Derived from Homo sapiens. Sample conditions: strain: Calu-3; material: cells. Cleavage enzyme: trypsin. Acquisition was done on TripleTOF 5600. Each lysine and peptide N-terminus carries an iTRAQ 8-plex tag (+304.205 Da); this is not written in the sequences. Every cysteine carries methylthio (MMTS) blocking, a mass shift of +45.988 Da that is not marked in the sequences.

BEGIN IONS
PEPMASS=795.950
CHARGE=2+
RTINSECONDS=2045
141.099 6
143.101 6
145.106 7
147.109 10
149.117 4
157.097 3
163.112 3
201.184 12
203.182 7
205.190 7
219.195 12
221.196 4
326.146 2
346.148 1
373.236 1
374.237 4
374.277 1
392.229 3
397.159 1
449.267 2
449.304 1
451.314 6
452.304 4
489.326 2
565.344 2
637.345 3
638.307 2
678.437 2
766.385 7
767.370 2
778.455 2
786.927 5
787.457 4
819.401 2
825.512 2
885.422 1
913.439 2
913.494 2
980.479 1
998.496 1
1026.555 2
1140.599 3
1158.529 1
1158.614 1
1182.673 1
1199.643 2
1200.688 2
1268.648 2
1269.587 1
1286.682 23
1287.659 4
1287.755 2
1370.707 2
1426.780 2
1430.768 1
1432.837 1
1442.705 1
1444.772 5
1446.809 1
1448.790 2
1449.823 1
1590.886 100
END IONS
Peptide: SGTSEFLNK (prob. 90%)
Monoisotopic mass: 1589.8874 Da
Intensity explained: 42%
Bonds covered: 7 of 8
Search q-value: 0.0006
From protein: Endoplasmin (HSP90B1, P14625)
Location: 169-177
Precursor neutral mass: 1589.885 Da
Fragment ions:
449.267,b2
451.314,y1
637.345,b4
678.437,y3
766.385,b5
825.512,y4
913.439,b6
1026.555,b7
1140.599,b8
1199.643,y8
1590.886,parent